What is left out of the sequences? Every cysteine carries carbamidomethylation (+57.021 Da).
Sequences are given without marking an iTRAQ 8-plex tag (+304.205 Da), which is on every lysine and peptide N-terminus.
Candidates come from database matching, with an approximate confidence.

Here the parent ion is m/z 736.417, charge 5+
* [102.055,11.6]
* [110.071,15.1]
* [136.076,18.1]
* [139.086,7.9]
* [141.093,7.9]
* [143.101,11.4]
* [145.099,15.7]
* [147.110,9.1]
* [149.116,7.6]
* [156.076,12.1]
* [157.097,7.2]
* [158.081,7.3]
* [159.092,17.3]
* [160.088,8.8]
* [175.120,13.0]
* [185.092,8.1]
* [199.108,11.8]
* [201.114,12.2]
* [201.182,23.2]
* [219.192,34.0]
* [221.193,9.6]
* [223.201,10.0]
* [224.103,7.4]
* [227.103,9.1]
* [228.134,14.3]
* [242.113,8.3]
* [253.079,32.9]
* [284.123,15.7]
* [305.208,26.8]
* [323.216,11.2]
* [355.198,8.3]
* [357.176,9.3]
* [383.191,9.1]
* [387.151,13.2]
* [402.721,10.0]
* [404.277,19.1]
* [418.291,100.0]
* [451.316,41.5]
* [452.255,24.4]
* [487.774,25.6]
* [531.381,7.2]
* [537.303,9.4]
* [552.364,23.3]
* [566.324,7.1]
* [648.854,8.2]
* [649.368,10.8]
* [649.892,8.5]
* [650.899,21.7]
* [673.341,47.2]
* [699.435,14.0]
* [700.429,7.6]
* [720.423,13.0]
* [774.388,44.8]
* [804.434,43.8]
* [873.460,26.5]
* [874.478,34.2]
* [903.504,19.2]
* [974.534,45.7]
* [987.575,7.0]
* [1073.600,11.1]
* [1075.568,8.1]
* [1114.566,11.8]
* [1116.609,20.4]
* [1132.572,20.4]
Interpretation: VTASGPGLEPEGVVINKPTYFDVFTK
ID confidence: 0.90
Modifications: only the fixed ones | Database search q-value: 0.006 | From protein: Putative filamin-A isoform X3 (C7M84_021887, A0A423U897) | Protein positions: 237-262 | Neutral mass: 3677.049 Da | Residues the ladder does not order: T2-G5, P6-G7, P10-V23
Ions assigned: imm(E) = 102.06; imm(Y) = 136.08; b1 = 404.28; y1 = 451.32; y2 = 552.36; y3 = 699.44; b5 = 720.42; b7 = 874.48; b8 = 987.58; b9 = 1116.61

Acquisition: The sample derives from Penaeus vannamei. The sample: material: hepatopancreas; treatment: white spot syndrome virus infection; time: 12 h post infection. The digest was prepared with trypsin. Spectra from Q Exactive HF.